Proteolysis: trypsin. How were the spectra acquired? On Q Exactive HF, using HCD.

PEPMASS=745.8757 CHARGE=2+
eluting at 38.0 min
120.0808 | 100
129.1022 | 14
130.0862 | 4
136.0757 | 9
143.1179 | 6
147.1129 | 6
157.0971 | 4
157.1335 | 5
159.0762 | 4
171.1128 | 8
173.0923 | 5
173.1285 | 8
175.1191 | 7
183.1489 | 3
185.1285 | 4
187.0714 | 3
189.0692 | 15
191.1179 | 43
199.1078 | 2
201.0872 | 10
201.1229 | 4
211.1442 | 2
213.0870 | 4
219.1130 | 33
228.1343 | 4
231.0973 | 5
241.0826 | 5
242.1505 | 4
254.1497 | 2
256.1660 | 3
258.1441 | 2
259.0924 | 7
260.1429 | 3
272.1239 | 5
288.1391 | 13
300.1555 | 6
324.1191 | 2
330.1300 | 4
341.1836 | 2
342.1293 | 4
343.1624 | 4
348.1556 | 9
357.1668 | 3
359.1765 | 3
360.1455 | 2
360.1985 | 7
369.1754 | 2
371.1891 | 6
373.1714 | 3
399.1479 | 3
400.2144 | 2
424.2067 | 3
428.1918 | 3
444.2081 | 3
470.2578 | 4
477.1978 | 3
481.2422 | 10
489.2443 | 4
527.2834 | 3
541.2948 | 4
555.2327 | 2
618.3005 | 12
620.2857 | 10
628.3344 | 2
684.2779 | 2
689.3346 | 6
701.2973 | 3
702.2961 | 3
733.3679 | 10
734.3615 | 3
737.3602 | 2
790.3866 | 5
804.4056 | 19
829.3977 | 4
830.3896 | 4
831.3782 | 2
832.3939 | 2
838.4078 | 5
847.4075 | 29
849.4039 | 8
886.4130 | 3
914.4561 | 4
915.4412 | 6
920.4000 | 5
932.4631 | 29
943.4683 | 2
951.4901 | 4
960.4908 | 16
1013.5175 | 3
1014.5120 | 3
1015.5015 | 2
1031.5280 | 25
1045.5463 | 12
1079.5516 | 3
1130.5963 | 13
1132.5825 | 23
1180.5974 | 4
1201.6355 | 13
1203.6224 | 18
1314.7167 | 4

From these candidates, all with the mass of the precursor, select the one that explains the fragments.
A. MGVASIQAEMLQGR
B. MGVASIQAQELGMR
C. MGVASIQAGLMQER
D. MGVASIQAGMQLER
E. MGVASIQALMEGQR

E fits best.

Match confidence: near certain, 99%
Fragment assignments:
y1 175.1191
y3 360.1985
y4 489.2443
y5 620.2857
y6 733.3679
y7 804.4056
y8 932.4631
y9 1045.5463
y10 1132.5825
y11 1203.6224
b2 189.0692
b3 288.1391
b4 359.1765
y8-H2O 914.4561
y8-NH3 915.4412
b5-H2O 428.1918
a3 260.1429
prec-NH3^2 737.3602
internal-GVA 228.1343
internal-VAS 258.1441
Likely co-fragmented peptide: FAEETGVDALAVAIGTAHGNYK, 3+, precursor 745.37. Ions: y1 147.1129, b2 219.1130, b3 348.1556, b4 477.1978, y4 481.2422, y5 618.3005, y6 689.3346, y7 790.3866, y8 847.4075, b9 920.4000, y9 960.4908, y10 1031.5280, y11 1130.5963, y12 1201.6355, y13 1314.7167